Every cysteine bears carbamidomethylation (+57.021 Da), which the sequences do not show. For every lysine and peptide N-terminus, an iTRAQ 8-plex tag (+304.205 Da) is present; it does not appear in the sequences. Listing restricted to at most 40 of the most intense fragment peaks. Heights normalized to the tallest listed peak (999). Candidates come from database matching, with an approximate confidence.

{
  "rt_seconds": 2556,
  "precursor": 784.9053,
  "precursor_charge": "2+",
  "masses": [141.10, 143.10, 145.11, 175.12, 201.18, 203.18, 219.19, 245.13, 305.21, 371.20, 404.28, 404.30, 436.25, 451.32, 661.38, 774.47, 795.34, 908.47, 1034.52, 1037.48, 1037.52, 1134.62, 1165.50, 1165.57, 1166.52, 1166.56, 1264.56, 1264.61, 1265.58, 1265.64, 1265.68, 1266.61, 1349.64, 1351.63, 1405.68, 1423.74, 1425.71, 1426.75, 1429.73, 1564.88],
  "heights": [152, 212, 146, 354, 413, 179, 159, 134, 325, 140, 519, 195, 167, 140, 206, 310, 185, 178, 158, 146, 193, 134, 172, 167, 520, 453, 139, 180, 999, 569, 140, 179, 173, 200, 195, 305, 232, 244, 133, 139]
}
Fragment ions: 175.12: y1, 245.13: y2-NH3, 305.21: intact tag, 404.28: b1, 661.38: b3, 774.47: b4, 795.34: y6
Best hit: VEQLMEWSSR
Confidence: probable
PTMs: only the fixed ones
Chemical formula: C61[13C]7H109N18[15N]O21S
Explained intensity: 21%
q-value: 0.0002
Protein's organism: Felis catus

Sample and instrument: Organism of origin: Felis catus. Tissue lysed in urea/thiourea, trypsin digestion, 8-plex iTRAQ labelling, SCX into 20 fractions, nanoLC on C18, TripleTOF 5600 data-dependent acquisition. Sample conditions: time: 7 days post-infection. Digested with trypsin. Note that the instrument was TripleTOF 5600.